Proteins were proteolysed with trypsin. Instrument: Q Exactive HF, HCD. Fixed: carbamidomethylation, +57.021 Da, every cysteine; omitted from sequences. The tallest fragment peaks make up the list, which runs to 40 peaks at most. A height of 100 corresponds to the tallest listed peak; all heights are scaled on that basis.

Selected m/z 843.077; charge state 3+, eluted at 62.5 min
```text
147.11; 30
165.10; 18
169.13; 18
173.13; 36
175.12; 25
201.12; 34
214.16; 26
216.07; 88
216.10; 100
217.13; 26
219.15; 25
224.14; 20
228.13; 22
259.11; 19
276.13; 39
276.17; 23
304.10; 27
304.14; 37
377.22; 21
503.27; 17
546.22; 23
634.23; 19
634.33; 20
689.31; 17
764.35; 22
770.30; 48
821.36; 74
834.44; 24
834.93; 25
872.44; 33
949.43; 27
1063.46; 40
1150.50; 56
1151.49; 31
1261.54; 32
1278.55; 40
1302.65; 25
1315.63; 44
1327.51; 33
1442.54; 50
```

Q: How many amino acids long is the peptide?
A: Residues: 22.

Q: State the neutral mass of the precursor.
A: Multiplying (m/z − 1.00728) by 3 gives a neutral mass of 2526.209 Da.

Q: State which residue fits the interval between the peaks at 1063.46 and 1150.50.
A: Measured gap 87.04 versus residue mass 87.03: a match to serine (S).

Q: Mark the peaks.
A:
y1 +R: 175.12
y2 +T: 276.17
y3 +T: 377.22
y6 +EEE: 764.35
y7 +G: 821.36
y8 +Q: 949.43
y9 +N: 1063.46
y10 +S: 1150.50
y11 +Q: 1278.55
y12 2+ +V: 689.31
b2 +FQ: 276.13
y11-NH3: 1261.54
b2-NH3: 259.11
b8-H2O: 872.44

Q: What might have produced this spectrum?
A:
#1 FQNVNSVTIFVQSNQGEEETTR (99%)

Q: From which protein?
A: Thioredoxin-like protein 1 (TXNL1, A0AAA9SQ31), residues 238 to 259.

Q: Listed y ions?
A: y1, y2, y3, y6, y7, y8, y9, y10, y11 and y12.

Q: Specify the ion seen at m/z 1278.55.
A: The peak at m/z 1278.55 belongs to y11, i.e. the last 11 residues (QSNQGEEETTR), charge 1+.